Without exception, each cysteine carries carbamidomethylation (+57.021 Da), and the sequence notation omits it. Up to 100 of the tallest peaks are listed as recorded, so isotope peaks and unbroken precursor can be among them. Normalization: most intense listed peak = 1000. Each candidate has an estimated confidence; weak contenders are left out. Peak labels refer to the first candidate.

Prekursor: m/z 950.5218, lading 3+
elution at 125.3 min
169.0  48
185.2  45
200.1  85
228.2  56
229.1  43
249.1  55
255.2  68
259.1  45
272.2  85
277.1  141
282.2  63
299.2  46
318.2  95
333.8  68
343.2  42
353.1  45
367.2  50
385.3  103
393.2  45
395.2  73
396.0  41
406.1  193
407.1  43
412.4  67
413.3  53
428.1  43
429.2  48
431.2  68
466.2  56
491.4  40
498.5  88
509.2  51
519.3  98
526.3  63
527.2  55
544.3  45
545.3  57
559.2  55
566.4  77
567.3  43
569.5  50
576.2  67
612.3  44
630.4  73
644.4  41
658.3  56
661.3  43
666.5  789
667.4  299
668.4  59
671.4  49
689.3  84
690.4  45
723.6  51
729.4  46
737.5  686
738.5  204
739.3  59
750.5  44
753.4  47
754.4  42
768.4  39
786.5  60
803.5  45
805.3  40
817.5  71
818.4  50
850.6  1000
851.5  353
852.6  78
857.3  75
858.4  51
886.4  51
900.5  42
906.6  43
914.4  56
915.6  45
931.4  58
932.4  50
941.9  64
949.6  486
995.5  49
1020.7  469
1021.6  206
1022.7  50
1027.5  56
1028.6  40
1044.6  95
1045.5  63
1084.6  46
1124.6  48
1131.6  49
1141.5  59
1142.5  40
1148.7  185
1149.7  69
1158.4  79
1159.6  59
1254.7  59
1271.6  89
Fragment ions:
272.2,y2 +PR
385.3,y3 +L
498.5,y4 +I
666.5,y6 +PA
850.6,y8 +IA
1020.7,y10 +AV
1148.7,y11 +Q
277.1,b2 +FE
406.1,b3 +E
519.3,b4 +I
576.2,b5 +G
689.3,b6 +L
817.5,b7 +Q
931.4,b8 +N
1044.6,b9 +I
1271.6,b11 +NI
367.2,y3-18
259.1,b2-18
671.4,b6-18
914.4,b8-17
1027.5,b9-17
1254.7,b11-17
249.1,a2
737.5,y7 or b13^2+
407.1,b3 isotope
667.4,y6 isotope
690.4,b6 isotope
1021.6,y10 isotope
1028.6,b9-17 isotope
1045.5,b9 isotope
1149.7,y11 isotope
Leading candidate: FEEIGLQNINISDDLQAVIAPAILPR
Conf.: high
Runners-up: none found
Mods: none; Formula: C128H209N33O40; Monoisotopic mass: 2848.5335 Da; Mass error: +3.5 ppm; Explained intensity: 54%; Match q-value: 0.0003; Source protein: Plastid lipid-associated protein/fibrillin conserved domain-containing protein (LOC101264541, A0A3Q7HS54); Taxon: Solanum lycopersicum; Neutral mass: 2848.544 Da; Order taken from the database: F1-E2, N10-I11, S12-L15, A17-V18, I19-A20, P21-A22, P25-R26

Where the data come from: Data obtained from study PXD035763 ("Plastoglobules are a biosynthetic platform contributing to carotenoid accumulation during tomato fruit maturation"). The sample was taken from Solanum lycopersicum. Conditions of this sample: strain: Micro-Tom; material: fruit plastoglobules. enzyme=trypsin. The mass spectrometer used for acquisition was Orbitrap Exploris 480. The fragment scans are low resolution (about ±0.5 m/z).